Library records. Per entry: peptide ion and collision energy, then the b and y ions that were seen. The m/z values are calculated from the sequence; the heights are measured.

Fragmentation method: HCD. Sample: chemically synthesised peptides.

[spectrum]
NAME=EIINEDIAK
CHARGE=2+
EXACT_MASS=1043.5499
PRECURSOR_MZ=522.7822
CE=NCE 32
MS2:
147.113 / 7 <y1>
218.150 / 15 <y2>
243.134 / 23 <b2>
331.234 / 11 <y3>
401.719 / 7 <y7²⁺>
446.261 / 16 <y4>
575.304 / 26 <y5>
689.346 / 100 <y6>
802.430 / 74 <y7>

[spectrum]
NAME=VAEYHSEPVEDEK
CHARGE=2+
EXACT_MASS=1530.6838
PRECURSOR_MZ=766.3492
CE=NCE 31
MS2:
147.113 / 32 <y1>
171.113 / 45 <b2>
276.155 / 66 <y2>
300.155 / 53 <b3>
535.243 / 65 <y9²⁺>
600.278 / 46 <b5>
616.775 / 37 <y10²⁺>
716.346 / 81 <y6>
716.815 / 33 <y12²⁺>
816.352 / 35 <b7>
845.389 / 34 <y7>
932.421 / 100 <y8>
1069.480 / 68 <y9>
1256.543 / 42 <b11>

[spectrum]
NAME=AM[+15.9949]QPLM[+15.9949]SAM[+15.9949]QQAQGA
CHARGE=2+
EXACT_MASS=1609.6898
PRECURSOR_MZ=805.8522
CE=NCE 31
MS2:
147.076 / 10 <y2>
219.080 / 68 <b2>
275.135 / 50 <y3>
346.172 / 18 <y4>
347.138 / 100 <b3>
444.191 / 9 <b4>
474.231 / 16 <y5>
557.275 / 37 <b5>
602.289 / 10 <y6>
704.311 / 73 <b6>
749.325 / 8 <y7>
791.343 / 37 <b7>
862.380 / 31 <b8>
1009.415 / 25 <b9>
1137.474 / 16 <b10>
1264.566 / 7 <y12>
1265.532 / 16 <b11>
1336.569 / 19 <b12>

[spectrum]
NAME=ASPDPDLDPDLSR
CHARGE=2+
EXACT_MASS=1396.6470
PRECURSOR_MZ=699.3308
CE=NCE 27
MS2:
159.076 / 4 <b2>
262.151 / 1 <y2>
371.156 / 4 <b4>
375.235 / 4 <y3>
514.256 / 79 <y9²⁺>
571.770 / 7 <y10²⁺>
587.315 / 30 <y5>
620.296 / 100 <y11²⁺>
663.812 / 9 <y12²⁺>
696.320 / 1 <b7>
702.342 / 10 <y6>
815.426 / 6 <y7>
930.453 / 4 <y8>
1027.505 / 38 <y9>
1142.532 / 4 <y10>
1239.585 / 3 <y11>

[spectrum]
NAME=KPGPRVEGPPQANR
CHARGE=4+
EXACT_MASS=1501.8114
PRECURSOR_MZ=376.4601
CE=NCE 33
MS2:
175.119 / 12 <y1>
226.155 / 3 <b2>
268.669 / 1 <b5²⁺>
289.162 / 7 <y2>
318.203 / 1 <b6²⁺>
360.199 / 39 <y3>
382.724 / 5 <b7²⁺>
411.235 / 100 <b8²⁺>
459.761 / 16 <b9²⁺>
488.258 / 14 <y4>
508.288 / 3 <b10²⁺>
585.310 / 13 <y5>
821.463 / 4 <b8>

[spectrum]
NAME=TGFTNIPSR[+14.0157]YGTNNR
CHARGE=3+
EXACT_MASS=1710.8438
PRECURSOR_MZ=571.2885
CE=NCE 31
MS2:
159.076 / 9 <b2>
175.119 / 3 <y1>
306.145 / 7 <b3>
407.193 / 2 <b4>
491.247 / 3 <y8²⁺>
521.235 / 1 <b5>
539.773 / 97 <y9²⁺>
561.274 / 2 <y5>
596.315 / 22 <y10²⁺>
634.320 / 2 <b6>
653.337 / 56 <y11²⁺>
703.860 / 100 <y12²⁺>
724.337 / 3 <y6>
769.373 / 1 <b14²⁺>
777.395 / 31 <y13²⁺>
805.905 / 24 <y14²⁺>

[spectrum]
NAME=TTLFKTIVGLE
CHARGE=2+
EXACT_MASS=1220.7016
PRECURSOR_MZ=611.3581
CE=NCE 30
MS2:
148.060 / 100 <y1>
203.103 / 42 <b2>
261.145 / 29 <y2>
316.187 / 8 <b3>
318.166 / 13 <y3>
417.234 / 11 <y4>
463.255 / 7 <b4>
481.289 / 3 <b9²⁺>
591.350 / 5 <b5>
631.366 / 4 <y6>
692.398 / 9 <b6>
759.461 / 45 <y7>
805.482 / 10 <b7>
904.550 / 16 <b8>
906.529 / 31 <y8>
961.572 / 43 <b9>
1019.614 / 35 <y9>
1074.656 / 8 <b10>

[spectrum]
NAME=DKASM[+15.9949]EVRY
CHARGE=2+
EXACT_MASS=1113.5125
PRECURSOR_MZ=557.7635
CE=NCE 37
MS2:
182.081 / 7 <y1>
244.129 / 40 <b2>
315.166 / 36 <b3>
338.182 / 16 <y2>
402.198 / 7 <b4>
437.251 / 49 <y3>
467.227 / 9 <b8²⁺>
500.250 / 16 <y8²⁺>
566.293 / 24 <y4>
678.276 / 2 <b6>
713.329 / 18 <y5>
800.361 / 73 <y6>
871.398 / 100 <y7>